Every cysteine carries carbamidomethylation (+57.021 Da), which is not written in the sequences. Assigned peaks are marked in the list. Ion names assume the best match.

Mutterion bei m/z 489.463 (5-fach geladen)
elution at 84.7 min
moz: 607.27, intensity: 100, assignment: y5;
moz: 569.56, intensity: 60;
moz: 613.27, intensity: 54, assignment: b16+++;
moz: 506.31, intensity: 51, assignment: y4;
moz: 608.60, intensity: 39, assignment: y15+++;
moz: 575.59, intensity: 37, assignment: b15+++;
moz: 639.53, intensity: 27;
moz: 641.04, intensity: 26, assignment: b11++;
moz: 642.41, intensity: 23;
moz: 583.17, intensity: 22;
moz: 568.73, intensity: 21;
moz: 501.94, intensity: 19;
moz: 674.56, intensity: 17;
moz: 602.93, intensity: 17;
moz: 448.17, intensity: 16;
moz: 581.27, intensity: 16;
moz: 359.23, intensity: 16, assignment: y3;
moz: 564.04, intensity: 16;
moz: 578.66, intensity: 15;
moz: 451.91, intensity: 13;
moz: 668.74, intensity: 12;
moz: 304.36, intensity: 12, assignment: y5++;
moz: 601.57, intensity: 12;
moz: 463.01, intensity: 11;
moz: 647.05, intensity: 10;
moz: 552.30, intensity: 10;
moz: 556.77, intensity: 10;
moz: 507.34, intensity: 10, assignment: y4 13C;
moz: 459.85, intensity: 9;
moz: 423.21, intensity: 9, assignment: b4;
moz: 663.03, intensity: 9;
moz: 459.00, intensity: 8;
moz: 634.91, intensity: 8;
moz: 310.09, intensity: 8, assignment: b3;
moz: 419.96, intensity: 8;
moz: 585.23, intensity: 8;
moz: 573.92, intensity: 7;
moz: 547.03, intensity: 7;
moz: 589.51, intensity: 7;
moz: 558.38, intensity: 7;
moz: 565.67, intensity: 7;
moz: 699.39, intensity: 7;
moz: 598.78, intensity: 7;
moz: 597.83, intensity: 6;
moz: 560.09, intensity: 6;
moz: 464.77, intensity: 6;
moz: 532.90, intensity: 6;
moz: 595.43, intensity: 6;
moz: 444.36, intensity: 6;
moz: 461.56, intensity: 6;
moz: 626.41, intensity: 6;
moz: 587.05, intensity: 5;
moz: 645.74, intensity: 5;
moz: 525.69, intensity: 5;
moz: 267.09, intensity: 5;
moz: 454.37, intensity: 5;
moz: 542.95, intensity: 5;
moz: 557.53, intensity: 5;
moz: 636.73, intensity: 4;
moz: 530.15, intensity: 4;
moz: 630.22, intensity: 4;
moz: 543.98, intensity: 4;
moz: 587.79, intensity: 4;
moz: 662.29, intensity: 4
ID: DGHIPTENLRFRSEALTFRLA
How sure: very strong, 99%
Modified residues: none
Share of listed intensity explained: 39%
Bond coverage: 8 of 20
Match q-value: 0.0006
Species: Schizosaccharomyces pombe
Residues whose order the peaks leave open: D1-H3, P5-T6, E7-F11, R12-A15, R19-A21

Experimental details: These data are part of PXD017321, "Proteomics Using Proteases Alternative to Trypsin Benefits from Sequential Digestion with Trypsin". The sample is from Schizosaccharomyces pombe OY26. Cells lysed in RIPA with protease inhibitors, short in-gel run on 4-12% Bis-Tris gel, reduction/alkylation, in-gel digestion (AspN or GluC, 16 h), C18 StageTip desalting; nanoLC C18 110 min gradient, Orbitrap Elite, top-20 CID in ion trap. Sample details: strain: oy26; material: whole cell lysate; extract: in-gel digest with AspN. Cleavage enzyme: Asp-N. Which instrument and fragmentation? LTQ Orbitrap Elite and CID. Fragment masses are of low resolution, good to about 0.5 m/z.